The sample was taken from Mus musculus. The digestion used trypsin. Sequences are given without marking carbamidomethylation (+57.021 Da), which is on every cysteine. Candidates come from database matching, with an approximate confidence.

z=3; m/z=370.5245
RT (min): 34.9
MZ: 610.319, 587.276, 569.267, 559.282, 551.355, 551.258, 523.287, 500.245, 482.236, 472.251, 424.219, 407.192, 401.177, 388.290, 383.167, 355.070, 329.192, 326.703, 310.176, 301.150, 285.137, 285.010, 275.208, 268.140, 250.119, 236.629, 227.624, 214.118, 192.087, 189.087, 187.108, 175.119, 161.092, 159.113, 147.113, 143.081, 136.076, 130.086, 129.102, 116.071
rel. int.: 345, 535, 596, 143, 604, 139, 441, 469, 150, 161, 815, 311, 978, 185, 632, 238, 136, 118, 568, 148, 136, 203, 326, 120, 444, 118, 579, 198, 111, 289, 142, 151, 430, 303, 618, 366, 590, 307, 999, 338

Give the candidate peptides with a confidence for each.
ERDVSVNYK
ID confidence: 99%

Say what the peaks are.
129.102,y1-H2O
401.177,b3
424.219,y3
383.167,b3-H2O
147.113,y1
569.267,b5-H2O
136.076,immonium Y
310.176,y2
587.276,b5
500.245,b4
523.287,y4
610.319,y5
407.192,y3-NH3
130.086,y1-NH3
159.113,internal-VS-CO
214.118,internal-VN
472.251,a4
301.150,internal-SVN
559.282,a5
187.108,internal-VS
285.137,b5-H2O++
268.140,b2-H2O
192.087,b3-H2O++

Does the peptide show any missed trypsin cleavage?
Cleavage did not occur after R2; the total is 1.